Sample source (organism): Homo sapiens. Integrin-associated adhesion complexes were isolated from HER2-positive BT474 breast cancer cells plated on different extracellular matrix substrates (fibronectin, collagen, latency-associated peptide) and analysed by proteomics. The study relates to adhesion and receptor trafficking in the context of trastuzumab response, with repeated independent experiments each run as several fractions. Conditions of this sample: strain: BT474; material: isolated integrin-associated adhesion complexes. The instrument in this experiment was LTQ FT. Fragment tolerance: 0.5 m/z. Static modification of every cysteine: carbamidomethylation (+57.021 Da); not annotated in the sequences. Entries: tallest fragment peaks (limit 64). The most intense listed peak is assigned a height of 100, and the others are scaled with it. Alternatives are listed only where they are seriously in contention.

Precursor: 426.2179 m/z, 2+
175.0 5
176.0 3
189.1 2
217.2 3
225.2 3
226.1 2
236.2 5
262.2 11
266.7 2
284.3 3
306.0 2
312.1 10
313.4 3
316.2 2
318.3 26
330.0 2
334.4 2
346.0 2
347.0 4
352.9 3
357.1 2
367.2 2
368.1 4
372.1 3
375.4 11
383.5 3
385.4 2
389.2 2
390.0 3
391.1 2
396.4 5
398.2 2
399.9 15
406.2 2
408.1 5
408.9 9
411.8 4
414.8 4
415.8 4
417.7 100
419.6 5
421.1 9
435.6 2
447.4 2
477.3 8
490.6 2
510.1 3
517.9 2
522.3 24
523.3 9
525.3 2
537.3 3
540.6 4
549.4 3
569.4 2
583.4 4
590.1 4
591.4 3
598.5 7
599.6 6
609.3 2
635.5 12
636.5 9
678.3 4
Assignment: DTLM[Oxidation]ISR
Match probability: 70%
Measured neutral mass: 850.421 Da
Peak annotations: 175.0 = y1, 217.2 = b2, 262.2 = y2, 312.1 = b3-H2O, 318.3 = y5²⁺, 375.4 = y3, 417.7 = precursor-H2O²⁺, 477.3 = b4, 522.3 = y4, 523.3 = y4+i, 635.5 = y5